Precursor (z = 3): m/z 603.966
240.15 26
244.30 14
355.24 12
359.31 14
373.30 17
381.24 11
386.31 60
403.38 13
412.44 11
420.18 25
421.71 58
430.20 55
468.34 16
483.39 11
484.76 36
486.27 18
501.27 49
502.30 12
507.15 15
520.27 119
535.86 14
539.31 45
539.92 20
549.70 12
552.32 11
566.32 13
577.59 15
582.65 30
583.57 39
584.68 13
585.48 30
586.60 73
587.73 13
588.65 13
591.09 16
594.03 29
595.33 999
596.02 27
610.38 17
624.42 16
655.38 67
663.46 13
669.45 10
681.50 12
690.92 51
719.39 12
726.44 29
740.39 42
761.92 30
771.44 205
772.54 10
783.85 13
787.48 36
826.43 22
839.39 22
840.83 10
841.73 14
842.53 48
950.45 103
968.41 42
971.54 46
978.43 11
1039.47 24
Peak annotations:
y(7) 771.44
y(7)²⁺ 386.31
y(8) +A 842.53
y(8)²⁺ 421.71
y(9) +E 971.54
y(14)²⁺ 690.92
y(15)²⁺ +A 726.44
y(16)²⁺ +A 761.92
y(17)²⁺ +E 826.43
b(5) 430.20
b(6) +A 501.27
b(9) +PAA 740.39
b(10) +V 839.39
b(10)²⁺ 420.18
b(11) +E 968.41
b(11)²⁺ 484.76
b(12) +A 1039.47
b(12)²⁺ 520.27
b(11)-H2O 950.45
b(14)-H2O²⁺ 595.33
y(7) M+1 772.54
Likeliest peptide: SAEAAAPAAVEAPATEEPK
Confidence in the match: 99%
Close rivals: n/a
Calculated monoisotopic mass: 1808.8792 Da
Share of listed intensity explained: 71%
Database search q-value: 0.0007
Protein: Large ribosomal subunit protein bL17 (rplQ, Q8A4A3)
Protein positions: 140-158
Protein's organism: Bacteroides thetaiotaomicron
Order taken from the database: S1-A2, P7-A9, P13-K19

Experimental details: organism=Bacteroides thetaiotaomicron. The sample: strain: 3731. Peptides were generated by digestion with trypsin. Mass spectrometer: LTQ Orbitrap Classic. Fragmentation method: CID. Fragments were measured at unit resolution, so match them within 0.5 m/z.